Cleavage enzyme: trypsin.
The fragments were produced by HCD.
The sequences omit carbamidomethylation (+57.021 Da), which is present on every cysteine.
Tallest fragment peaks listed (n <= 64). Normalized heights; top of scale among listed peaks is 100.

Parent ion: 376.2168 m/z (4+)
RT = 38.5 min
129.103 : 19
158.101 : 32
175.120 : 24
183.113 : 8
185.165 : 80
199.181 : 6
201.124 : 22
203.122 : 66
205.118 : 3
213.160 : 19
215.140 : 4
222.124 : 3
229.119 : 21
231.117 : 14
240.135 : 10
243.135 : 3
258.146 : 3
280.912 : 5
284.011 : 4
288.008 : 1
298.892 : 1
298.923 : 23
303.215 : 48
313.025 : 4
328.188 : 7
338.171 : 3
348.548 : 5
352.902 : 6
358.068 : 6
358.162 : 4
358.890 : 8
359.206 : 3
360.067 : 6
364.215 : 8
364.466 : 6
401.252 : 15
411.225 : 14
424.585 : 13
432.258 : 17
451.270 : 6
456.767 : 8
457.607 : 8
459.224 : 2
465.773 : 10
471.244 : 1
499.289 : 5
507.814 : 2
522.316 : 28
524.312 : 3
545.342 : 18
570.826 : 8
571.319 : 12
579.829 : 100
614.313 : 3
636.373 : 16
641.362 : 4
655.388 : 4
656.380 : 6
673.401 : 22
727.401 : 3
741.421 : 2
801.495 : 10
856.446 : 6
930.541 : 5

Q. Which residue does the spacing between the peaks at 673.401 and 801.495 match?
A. The peaks are 128.094 apart, matching lysine (K) with residue mass 128.095.

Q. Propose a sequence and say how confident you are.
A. MVIDLEKQIEKR (confidence 0.99)

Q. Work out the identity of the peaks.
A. 175.120: y1+; 185.165: VI-CO internal; 201.124: ID-CO internal; 203.122: a2+; 213.160: VI internal; 215.140: LE-CO internal; 229.119: ID internal; 231.117: b2+; 240.135: EK-H2O internal; 243.135: LE internal; 258.146: EK internal; 303.215: y2+; 328.188: VID internal; 348.548: y8+++; 358.162: DLE internal; 401.252: y6++; 424.585: y10+++; 432.258: y3+; 456.767: y7-H2O++; 457.607: y11+++; 459.224: b4+; 465.773: y7++; 471.244: IDLE internal; 499.289: LEKQ internal; 522.316: y8++; 545.342: y4+; 570.826: y9-H2O++; 571.319: y9-NH3++; 579.829: y9++; 636.373: y10++; 655.388: y5-H2O+; 656.380: y5-NH3+; 673.401: y5+; 801.495: y6+; 930.541: y7+

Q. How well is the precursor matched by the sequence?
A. The error is +3.1 ppm, given a calculated m/z of 376.2156.

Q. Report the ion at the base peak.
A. The signal at m/z 579.829 is annotated y9++: the last 9 residues (DLEKQIEKR), charge 2+.

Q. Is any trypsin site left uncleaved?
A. n = 2; after K7 and K11.